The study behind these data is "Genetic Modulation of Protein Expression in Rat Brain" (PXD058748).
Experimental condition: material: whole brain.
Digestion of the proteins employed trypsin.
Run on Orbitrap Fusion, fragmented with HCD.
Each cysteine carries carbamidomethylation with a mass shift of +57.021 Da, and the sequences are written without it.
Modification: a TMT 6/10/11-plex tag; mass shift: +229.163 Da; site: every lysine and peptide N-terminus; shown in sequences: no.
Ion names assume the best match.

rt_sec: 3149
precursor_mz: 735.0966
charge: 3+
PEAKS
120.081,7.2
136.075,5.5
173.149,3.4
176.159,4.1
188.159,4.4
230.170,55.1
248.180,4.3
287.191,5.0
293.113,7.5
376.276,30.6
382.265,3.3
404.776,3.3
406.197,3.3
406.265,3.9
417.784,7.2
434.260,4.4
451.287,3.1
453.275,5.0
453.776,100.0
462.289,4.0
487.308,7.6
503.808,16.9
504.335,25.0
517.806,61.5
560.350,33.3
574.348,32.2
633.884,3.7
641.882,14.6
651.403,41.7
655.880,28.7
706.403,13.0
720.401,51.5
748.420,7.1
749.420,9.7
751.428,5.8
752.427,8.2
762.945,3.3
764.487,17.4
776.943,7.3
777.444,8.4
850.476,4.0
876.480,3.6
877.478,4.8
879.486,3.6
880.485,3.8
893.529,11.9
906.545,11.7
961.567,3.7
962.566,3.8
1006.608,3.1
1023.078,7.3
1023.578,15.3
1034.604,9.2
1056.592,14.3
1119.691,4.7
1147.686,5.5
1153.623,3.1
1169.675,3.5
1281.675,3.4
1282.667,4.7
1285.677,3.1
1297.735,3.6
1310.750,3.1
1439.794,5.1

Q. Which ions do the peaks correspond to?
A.
m/z 376.276: y1
m/z 504.335: y2
m/z 651.403: y3
m/z 764.487: y4
m/z 893.529: y5
m/z 1056.592: y6
m/z 1169.675: y7
m/z 1297.735: y8
m/z 287.191: b1
m/z 434.260: b2
m/z 906.545: b4
m/z 453.776: b4^2
m/z 1034.604: b5
m/z 517.806: b5^2
m/z 1147.686: b6
m/z 574.348: b6^2
m/z 1310.750: b7
m/z 655.880: b7^2
m/z 1439.794: b8
m/z 720.401: b8^2
m/z 776.943: b9^2
m/z 850.476: b10^2
m/z 487.308: y2-NH3
m/z 406.265: a2
m/z 1006.608: a5
m/z 1119.691: a6
m/z 293.113: internal-YE
m/z 406.197: internal-IYE
m/z 748.420: internal-FKDQ
m/z 120.081: imm. F
m/z 136.075: imm. Y
m/z 230.170: whole tag
m/z 777.444: b9^2 13C

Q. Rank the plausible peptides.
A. GFKDQIYEIFQK
Certainty: very high, 99%
Alternatives: none

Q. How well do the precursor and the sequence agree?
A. Theory gives m/z 735.0959; the error is then +1.0 ppm.

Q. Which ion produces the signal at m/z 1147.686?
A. m/z 1147.686, ion b6, the first 6 residues (GFKDQI), charge 1+.

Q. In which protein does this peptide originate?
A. Eukaryotic initiation factor 4A-II (Eif4a2, Q5RKI1), residues 192 to 203.